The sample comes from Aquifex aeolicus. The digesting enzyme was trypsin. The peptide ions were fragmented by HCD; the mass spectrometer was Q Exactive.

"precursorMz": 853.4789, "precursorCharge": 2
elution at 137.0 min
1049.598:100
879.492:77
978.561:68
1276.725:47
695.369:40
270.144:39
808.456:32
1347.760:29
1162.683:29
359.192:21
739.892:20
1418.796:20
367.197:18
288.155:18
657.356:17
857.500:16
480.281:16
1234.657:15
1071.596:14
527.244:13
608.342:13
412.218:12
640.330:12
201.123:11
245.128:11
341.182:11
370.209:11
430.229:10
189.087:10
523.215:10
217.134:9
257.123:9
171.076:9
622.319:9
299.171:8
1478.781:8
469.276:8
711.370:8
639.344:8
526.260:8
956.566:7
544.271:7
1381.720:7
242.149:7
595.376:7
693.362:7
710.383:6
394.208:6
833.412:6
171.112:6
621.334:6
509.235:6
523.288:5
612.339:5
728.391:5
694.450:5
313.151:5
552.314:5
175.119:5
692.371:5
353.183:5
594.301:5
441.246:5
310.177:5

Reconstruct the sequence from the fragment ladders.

Taking the precursor at m/z 853.4789 with its charge of 2+, we get a neutral mass of 1704.943 Da.

y ions: C-terminus first, starting mass water plus a proton (19.018):
y2 310.177: +291.159 = perhaps K + Y (order unknown)
y3 367.197: +57.020 = G
y4 480.281: +113.084 = L/I
y5 608.342: +128.061 = Q
y6 695.369: +87.027 = S
y7 808.456: +113.087 = L/I
y8 879.492: +71.036 = A
y9 978.561: +99.069 = V
y10 1049.598: +71.037 = A
y11 1162.683: +113.085 = L/I
y12 1276.725: +114.042 = N
y13 1347.760: +71.035 = A
y14 1418.796: +71.036 = A
The last y ion falls 287.15 short of MH+, which corresponds to perhaps M + R (order unknown)

Take a proton (1.007) as the start and read the b series from the N-terminus:
b2 189.087: +188.080 = perhaps G + M, or S + T (order unknown)
b3 288.155: +99.068 = V
b4 359.192: +71.037 = A
b5 430.229: +71.037 = A
b6 544.271: +114.042 = N
b7 657.356: +113.085 = L/I
b8 728.391: +71.035 = A

Putting the steps together: {188.080}VAANLAVALSQLG{291.159}. This is not a full sequence. Mass does not tell L from I, so L stands for either.

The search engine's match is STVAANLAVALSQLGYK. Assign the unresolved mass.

- ST: calculated 188.080, observed 188.080
- YK: calculated 291.158, observed 291.159
The peptide's calculated mass is 1704.941 Da.

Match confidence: 0.99
Peaks accounted for: 171.08: b2-H2O; 171.11: int(VA); 189.09: b2; 201.12: int(TV); 242.15: int(QL); 257.12: int(AAN); 270.14: b3-H2O; 288.16: b3; 299.17: int(ANL); 310.18: y2; 341.18: b4-H2O; 359.19: b4; 367.20: y3; 370.21: int(AANL); 412.22: b5-H2O; 430.23: b5; 480.28: y4; 526.26: b6-H2O; 527.24: b6-NH3; 544.27: b6; 608.34: y5; 639.34: b7-H2O; 640.33: b7-NH3; 657.36: b7; 695.37: y6; 710.38: b8-H2O; 711.37: b8-NH3; 728.39: b8; 808.46: y7; 879.49: y8; 978.56: y9; 1049.60: y10; 1162.68: y11; 1276.73: y12; 1347.76: y13; 1418.80: y14
Probable co-eluting peptide: DIPFYDVYVHALVR, 2+, precursor 853.95. Ions: 175.12: y1; 857.50: y7; 956.57: y8; 1071.60: y9; 1234.66: y10; 1381.72: y11; 1478.78: y12